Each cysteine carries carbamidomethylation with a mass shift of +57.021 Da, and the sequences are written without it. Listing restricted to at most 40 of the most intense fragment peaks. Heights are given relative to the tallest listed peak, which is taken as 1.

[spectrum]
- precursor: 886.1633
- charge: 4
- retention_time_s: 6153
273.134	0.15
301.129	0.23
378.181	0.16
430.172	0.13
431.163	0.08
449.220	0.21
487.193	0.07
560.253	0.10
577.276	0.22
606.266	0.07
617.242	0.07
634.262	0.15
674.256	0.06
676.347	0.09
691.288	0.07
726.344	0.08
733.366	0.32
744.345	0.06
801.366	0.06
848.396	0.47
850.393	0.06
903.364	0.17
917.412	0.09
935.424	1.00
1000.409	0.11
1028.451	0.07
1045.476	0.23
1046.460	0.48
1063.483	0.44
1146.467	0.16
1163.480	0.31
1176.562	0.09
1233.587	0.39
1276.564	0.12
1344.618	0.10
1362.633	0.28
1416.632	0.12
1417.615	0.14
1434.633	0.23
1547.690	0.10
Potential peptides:
1. NWEGFGPDPYLTGIAMSETIEGIQSN(+0.98)GVQACAK [99%]
PTMs: deamidation on N26
Error: +1.8 ppm
Share of listed intensity explained: 90%
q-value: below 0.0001
Taxon: Sordaria macrospora
Neutral mass: 3540.624 Da
Residues whose order the peaks leave open: N1-W2, P7-D8, T12-G13, I14-I20, C31-K33
Interpreted peaks: a2 (273.13), b2 (301.13), y3 (378.18), b3 (430.17), y4 (449.22), b4 (487.19), y5-NH3 (560.25), y5 (577.28), a5 (606.27), b5 (634.26), b6-NH3 (674.26), y6 (676.35), b6 (691.29), y7 (733.37), y8 (848.40), b8 (903.36), y9-H2O (917.41), y9 (935.42), b9 (1000.41), y10-H2O (1045.48), y10-NH3 (1046.46), y10 (1063.48), b10 (1163.48), y11 (1176.56), y12 (1233.59), b11 (1276.56), y13-H2O (1344.62), y13 (1362.63), b13-H2O (1416.63), b13-NH3 (1417.62), b13 (1434.63)

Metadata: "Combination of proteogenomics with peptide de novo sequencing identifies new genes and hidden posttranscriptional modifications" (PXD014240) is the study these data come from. Sample from Sordaria macrospora. Conditions of this sample: strain: R19027 (wild type); genotype: wild type; genome: PRJNA391581; material: mycelium; time: 7 days; medium: BMM liquid medium; method: trypsin digestion, pH 8. Peptides were generated by digestion with trypsin.